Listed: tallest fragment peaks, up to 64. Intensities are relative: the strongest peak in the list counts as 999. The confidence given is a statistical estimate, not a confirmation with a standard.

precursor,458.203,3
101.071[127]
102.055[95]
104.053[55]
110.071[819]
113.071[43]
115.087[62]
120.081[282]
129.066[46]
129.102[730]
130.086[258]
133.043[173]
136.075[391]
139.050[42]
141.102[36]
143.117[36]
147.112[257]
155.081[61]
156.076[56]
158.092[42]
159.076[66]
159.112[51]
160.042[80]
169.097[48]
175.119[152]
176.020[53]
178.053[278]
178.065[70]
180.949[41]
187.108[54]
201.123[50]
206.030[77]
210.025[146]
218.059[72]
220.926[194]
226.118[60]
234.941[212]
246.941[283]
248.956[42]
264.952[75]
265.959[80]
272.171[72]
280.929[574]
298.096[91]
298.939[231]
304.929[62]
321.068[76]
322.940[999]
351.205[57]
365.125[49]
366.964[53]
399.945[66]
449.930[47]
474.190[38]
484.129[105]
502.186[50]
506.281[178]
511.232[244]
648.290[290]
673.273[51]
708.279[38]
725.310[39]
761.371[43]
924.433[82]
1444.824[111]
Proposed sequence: KC(+57.02)C(+57.02)YLHC(+57.02)GFK
Probability: 99%
Molecular formula: C59H89N17O15S3 | Calculated mass: 1371.5886 Da | Intensity explained: 41% | Bond coverage: 6 of 9 | Species: Homo sapiens | Observed mass: 1371.587 Da
Fragment assignments: 110.071: H immonium | 120.081: F immonium | 129.102: y1-H2O | 130.086: y1-NH3 | 133.043: C(cam) immonium | 136.075: Y immonium | 147.112: y1 | 351.205: y3 | 365.125: int C(+57.02)GF | 484.129: int C(+57.02)C(+57.02)Y | 502.186: int HC(+57.02)GF | 511.232: y4 | 648.290: y5 | 708.279: b5-NH3 | 725.310: b5 | 761.371: y6 | 924.433: y7

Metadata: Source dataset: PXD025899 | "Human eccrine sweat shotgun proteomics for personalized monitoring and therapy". Material from Homo sapiens was analysed. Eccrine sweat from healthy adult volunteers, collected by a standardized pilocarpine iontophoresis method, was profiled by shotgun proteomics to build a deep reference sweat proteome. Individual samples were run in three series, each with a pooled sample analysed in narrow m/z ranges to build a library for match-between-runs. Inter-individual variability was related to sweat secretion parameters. Conditions of this sample: material: eccrine sweat; clinical group: healthy. The peptides come from proteins digested with trypsin. Tandem mass spectra were obtained on Q Exactive Plus. Peaks come from MaxQuant's processed lists, in which most multiply charged fragments are given as 1+.